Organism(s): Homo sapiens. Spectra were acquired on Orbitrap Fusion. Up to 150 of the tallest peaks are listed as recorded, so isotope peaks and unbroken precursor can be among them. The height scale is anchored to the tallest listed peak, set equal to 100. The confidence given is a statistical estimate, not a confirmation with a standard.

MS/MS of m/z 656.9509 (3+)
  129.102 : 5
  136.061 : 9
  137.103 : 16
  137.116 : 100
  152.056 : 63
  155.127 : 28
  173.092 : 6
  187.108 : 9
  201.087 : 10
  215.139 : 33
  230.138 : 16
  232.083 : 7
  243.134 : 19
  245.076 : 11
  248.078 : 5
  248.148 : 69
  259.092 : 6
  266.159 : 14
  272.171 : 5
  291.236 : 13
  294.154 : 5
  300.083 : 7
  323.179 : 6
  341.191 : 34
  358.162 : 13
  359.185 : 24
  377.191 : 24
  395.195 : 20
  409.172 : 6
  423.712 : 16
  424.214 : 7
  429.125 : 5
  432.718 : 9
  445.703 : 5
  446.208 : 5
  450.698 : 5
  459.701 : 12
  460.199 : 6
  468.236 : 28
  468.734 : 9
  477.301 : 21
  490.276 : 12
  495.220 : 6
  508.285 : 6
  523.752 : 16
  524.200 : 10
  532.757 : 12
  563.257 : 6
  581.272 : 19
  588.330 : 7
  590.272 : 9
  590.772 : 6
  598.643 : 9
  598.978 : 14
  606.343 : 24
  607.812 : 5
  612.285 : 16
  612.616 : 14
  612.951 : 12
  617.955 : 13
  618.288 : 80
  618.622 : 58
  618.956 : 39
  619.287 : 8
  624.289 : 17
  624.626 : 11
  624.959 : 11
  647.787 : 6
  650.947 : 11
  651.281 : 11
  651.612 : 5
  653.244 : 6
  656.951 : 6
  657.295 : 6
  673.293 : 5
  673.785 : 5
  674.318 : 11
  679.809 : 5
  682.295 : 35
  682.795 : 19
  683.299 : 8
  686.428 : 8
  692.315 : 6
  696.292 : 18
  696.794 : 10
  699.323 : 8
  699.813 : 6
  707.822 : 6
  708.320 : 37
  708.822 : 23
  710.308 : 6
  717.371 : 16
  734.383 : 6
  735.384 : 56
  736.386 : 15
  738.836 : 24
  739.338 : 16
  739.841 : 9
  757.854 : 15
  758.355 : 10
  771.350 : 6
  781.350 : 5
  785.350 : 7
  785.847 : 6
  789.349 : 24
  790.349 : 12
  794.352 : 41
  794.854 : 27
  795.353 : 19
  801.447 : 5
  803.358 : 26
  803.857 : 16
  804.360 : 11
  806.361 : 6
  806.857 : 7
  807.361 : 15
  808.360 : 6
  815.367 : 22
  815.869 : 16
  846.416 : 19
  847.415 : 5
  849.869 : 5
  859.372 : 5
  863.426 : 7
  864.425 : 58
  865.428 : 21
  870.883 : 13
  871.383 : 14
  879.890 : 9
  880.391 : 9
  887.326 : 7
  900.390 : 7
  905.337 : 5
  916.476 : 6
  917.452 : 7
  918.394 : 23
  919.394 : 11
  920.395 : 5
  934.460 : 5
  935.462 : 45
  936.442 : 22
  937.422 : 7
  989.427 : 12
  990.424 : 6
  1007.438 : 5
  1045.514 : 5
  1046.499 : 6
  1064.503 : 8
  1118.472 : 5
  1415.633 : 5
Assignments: 155.127 y1; 341.191 y3; 477.301 y4; 606.343 y5; 735.384 y6; 864.425 y7; 432.718 y7^2; 935.462 y8; 468.236 y8^2; 1064.503 y9; 532.757 y9^2; 590.272 y10^2; 647.787 y11^2; 266.159 b2; 508.285 b4; 905.337 b7; 137.116 y1-H2O; 323.179 y3-H2O; 588.330 y5-H2O; 717.371 y6-H2O; 846.416 y7-H2O; 423.712 y7-H2O^2; 917.452 y8-H2O; 1046.499 y9-H2O; 523.752 y9-H2O^2; 581.272 y10-H2O^2; 682.295 y12-H3PO4^2; 738.836 y13-H3PO4^2; 803.358 y14-H3PO4^2; 248.148 b2-H2O; 377.191 b3-H2O; 490.276 b4-H2O; 807.361 b7-H3PO4; 887.326 b7-H2O; 1007.438 b9-H3PO4; 794.352 b14-H3PO4^2; 624.289 p-H3PO4^3; 650.947 p-H2O^3; 656.951 p^3; 173.092 int(EA-CO); 201.087 int(EA); 215.139 int(EI-CO); 243.134 int(EI); 245.076 int(DE); 259.092 int(EE); 424.214 y7-H2O^2 iso1; 468.734 y8^2 iso1; 590.772 y10^2 iso1; 624.626 p-H3PO4^3 iso1; 624.959 p-H3PO4^3 iso2; 651.281 p-H2O^3 iso1; 651.612 p-H2O^3 iso2; 657.295 p^3 iso1; 682.795 y12-H3PO4^2 iso1; 683.299 y12-H3PO4^2 iso2; 736.386 y6 iso1; 739.338 y13-H3PO4^2 iso1; 739.841 y13-H3PO4^2 iso2; 794.854 b14-H3PO4^2 iso1; 795.353 b14-H3PO4^2 iso2; 803.857 y14-H3PO4^2 iso1; 804.360 y14-H3PO4^2 iso2; 808.360 b7-H3PO4 iso1; 847.415 y7-H2O iso1; 865.428 y7 iso1
Proposed peptide: EK(+8)EIS(ph)DDEAEEEK(+8)GEK(+8) 0.99
Molecular formula: C57[13C]18H122N13[15N]6O39P; Precursor mass error: -0.1 ppm; Intensity explained: 53%; Backbone bonds with an ion: 12 of 15; Source protein: Heat shock protein HSP 90-beta (HSP90AB1, P08238); Species: Homo sapiens; Order not fixed by the main ion series: E1-K2, E3-I4, G14-E15